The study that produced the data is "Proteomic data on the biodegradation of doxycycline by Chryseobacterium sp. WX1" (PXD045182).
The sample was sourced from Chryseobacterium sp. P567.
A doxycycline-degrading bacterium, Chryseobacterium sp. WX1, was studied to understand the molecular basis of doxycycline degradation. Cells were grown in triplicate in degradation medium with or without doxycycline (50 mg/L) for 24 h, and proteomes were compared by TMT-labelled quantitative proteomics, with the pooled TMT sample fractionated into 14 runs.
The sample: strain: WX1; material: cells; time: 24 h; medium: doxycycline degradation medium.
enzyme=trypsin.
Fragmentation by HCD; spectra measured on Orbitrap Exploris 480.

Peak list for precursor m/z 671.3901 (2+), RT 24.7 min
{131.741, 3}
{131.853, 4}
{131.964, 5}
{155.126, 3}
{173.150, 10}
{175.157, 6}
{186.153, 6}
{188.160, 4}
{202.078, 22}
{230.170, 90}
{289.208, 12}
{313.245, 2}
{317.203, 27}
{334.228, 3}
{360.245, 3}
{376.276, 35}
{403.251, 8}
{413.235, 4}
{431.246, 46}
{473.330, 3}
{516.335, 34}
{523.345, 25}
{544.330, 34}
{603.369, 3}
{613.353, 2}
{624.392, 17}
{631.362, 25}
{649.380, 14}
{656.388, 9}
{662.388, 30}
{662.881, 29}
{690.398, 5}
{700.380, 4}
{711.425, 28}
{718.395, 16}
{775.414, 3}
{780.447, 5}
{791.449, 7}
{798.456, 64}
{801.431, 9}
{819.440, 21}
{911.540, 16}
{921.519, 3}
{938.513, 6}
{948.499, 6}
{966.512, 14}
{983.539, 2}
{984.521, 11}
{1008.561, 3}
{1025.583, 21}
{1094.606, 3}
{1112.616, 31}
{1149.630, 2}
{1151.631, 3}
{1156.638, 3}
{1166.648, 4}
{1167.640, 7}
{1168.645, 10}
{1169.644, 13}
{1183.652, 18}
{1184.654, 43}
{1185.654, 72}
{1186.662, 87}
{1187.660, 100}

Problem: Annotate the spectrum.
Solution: 376.276 -> y1+ +K(tmt), 523.345 -> y2+ +F, 624.392 -> y3+ +T, 711.425 -> y4+ +S, 798.456 -> y5+ +S, 911.540 -> y6+ +I, 1025.583 -> y7+ +N, 317.203 -> b1+ +(tmt)-S, 431.246 -> b2+ +N, 544.330 -> b3+ +I, 631.362 -> b4+ +S, 718.395 -> b5+ +S, 819.440 -> b6+ +T, 966.512 -> b7+ +F, 780.447 -> y5-H2O+, 1008.561 -> y7-NH3+, 413.235 -> b2-H2O+, 613.353 -> b4-H2O+, 700.380 -> b5-H2O+, 801.431 -> b6-H2O+, 948.499 -> b7-H2O+, 289.208 -> a1+, 403.251 -> a2+, 516.335 -> a3+, 603.369 -> a4+, 690.398 -> a5+, 791.449 -> a6+, 938.513 -> a7+, 662.388 -> prec-H2O++, 662.881 -> prec-NH3++, 230.170 -> tag ion

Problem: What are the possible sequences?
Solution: (tmt)-SNISSTFK(tmt)
Match probability: 99%

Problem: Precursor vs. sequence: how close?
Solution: m/z calculated: 671.3926. Resulting error: -3.7 ppm.

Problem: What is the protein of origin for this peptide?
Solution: Gas vesicle protein (AOB46_11125, A0A0N0IWC1, Chryseobacterium indologenes), residues 68 to 75; it is shared, with other genes numbering 2.